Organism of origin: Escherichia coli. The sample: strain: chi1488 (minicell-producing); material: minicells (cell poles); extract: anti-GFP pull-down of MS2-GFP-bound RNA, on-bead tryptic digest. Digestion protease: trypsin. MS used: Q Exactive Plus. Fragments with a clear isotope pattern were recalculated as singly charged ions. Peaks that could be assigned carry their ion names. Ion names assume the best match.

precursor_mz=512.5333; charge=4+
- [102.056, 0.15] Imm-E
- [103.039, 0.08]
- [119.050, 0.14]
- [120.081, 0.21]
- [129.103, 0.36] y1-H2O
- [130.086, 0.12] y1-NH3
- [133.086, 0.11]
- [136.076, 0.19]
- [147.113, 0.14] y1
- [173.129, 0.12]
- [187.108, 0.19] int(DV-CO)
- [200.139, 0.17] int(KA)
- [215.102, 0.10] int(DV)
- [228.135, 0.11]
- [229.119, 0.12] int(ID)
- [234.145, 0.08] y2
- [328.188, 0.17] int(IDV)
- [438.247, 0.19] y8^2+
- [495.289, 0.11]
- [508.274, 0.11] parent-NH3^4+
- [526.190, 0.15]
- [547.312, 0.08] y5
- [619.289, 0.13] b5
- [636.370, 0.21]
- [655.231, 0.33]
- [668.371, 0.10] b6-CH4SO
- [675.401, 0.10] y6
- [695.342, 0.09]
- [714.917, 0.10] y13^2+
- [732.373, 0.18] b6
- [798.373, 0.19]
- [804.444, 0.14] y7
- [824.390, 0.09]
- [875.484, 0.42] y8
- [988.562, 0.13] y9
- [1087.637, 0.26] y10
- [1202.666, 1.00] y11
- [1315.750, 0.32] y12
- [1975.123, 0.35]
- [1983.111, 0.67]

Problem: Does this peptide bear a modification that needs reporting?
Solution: Yes, the peptide has oxidation on M1.

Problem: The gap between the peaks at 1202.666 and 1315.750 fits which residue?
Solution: Peak-to-peak difference 113.084; matches leucine or isoleucine (L/I), residue mass 113.084.

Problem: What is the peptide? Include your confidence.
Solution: M(ox)NKTQLIDVIAEKAELSK
Assignment confidence: almost certain

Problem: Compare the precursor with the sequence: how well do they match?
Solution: Theoretical m/z 512.5330; mass error +0.5 ppm.

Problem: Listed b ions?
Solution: b5 and b6.

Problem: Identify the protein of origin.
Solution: DNA-binding protein HU-alpha (hupA, P0ACF2), residues 1 to 18.

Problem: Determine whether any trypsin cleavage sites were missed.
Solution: Missed after K3 and K13; count 2.